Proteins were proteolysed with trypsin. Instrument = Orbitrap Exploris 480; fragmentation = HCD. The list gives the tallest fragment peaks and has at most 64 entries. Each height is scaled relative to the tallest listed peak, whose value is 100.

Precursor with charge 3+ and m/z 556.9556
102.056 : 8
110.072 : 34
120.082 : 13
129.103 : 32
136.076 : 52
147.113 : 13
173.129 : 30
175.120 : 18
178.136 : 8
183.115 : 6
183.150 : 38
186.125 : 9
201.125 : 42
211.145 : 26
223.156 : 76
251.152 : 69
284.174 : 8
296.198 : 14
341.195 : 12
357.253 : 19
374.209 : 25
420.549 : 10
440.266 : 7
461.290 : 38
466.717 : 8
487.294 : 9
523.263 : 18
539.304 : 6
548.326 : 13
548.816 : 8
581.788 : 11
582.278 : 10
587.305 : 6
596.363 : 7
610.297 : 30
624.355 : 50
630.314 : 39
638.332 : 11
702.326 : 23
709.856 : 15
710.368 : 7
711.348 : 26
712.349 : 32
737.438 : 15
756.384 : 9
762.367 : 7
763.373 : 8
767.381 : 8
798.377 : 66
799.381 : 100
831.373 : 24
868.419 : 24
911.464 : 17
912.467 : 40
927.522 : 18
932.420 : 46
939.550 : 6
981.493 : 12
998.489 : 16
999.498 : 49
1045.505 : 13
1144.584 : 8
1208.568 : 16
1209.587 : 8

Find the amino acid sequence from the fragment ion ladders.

The precursor appears at m/z 556.9556 with charge 3+; its neutral mass is 1667.845 Da.

y ladder as read from the C-terminus, with water plus a proton (19.018) as the base:
y1 147.113: +128.095 = K
y2 284.174: +137.061 = H
y3 341.195: +57.021 = G
y4 440.266: +99.071 = V
y5 587.305: +147.039 = M(+15.99)
y6 702.326: +115.021 = D
y7 831.373: +129.047 = E
y8 932.420: +101.047 = T
y9 1045.505: +113.085 = L/I
y10 1208.568: +163.063 = Y
Interval from the last y ion to the full peptide (MH+): 460.28 = residues left unassigned

b ladder as read from the N-terminus, with a proton (1.007) as the base:
b2 251.152: +250.145 = a gap that may be H + L/I (this step gives no order)
b4 461.290: +210.138 = a gap that may be L/I + P (this step gives no order)
b5 624.355: +163.065 = Y
b6 737.438: +113.083 = L/I

That gives (250.145 Da)(210.138 Da)YLTEDM[Oxidation]VGHK; these steps do not settle the rest. L = Leu or Ile.

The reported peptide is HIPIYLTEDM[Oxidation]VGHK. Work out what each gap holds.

250.145 Da is HI, whose residues add up to 250.143.
210.138 Da is PI, whose residues add up to 210.137.
Peptide mass: 1667.834 Da (calculated).

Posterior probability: 0.99
Fragment assignments: y1 = 147.113 | y2 = 284.174 | y3 = 341.195 | y4 = 440.266 | y5 = 587.305 | y6 = 702.326 | y7 = 831.373 | y8 = 932.420 | y8(2+) = 466.717 | y9 = 1045.505 | y10 = 1208.568 | y12(2+) = 709.856 | b2 = 251.152 | b4 = 461.290 | b5 = 624.355 | b6 = 737.438 | y1-H2O = 129.103 | y6-CH4SO = 638.332 | y8-CH4SO = 868.419 | a2 = 223.156 | a5 = 596.363 | int PIY = 374.209 | int IPIY = 487.294 | imm(E) = 102.056 | imm(H) = 110.072 | imm(Y) = 136.076